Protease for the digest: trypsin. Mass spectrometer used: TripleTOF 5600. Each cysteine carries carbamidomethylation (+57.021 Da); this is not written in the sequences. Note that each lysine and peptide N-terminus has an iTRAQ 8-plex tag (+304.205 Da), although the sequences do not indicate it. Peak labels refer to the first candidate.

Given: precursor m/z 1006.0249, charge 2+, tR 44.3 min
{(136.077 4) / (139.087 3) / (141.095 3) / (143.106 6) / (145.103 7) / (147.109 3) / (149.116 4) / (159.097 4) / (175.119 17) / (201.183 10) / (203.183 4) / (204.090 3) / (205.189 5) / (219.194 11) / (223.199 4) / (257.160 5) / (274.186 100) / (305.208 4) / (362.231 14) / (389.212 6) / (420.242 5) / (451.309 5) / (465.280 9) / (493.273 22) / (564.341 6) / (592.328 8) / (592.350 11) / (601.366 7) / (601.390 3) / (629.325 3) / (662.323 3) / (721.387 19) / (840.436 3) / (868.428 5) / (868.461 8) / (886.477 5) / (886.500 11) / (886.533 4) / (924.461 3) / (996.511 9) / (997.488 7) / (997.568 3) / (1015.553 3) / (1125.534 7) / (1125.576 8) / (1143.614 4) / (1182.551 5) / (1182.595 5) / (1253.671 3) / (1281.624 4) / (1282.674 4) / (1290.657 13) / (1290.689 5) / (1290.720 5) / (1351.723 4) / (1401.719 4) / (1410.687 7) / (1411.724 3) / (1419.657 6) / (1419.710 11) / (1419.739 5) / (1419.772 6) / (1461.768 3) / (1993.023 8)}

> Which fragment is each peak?
175.119 is y1; 257.160 is y2-NH3; 274.186 is y2; 362.231 is b1; 389.212 is y3; 465.280 is a2; 493.273 is b2; 564.341 is a3; 592.350 is b3; 601.366 is y5; 721.387 is b4; 868.461 is b5; 886.500 is y8; 996.511 is b6; 1015.553 is y9; 1125.576 is b7; 1143.614 is y10; 1182.595 is b8; 1281.624 is b9; 1290.657 is y11; 1401.719 is y12-H2O; 1410.687 is b10; 1419.710 is y12

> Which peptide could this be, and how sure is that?
GMVEFQEGVELVDVR, probability 0.99

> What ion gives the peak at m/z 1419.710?
The peak at m/z 1419.710 belongs to y12, i.e. the last 12 residues (EFQEGVELVDVR), charge 1+.

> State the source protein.
Integrin beta (ITGB4, A0ABI8ACR6), residues 932 to 946.

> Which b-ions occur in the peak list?
b1, b2, b3, b4, b5, b6, b7, b8, b9 and b10.

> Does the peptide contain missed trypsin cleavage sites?
Missed cleavages: none.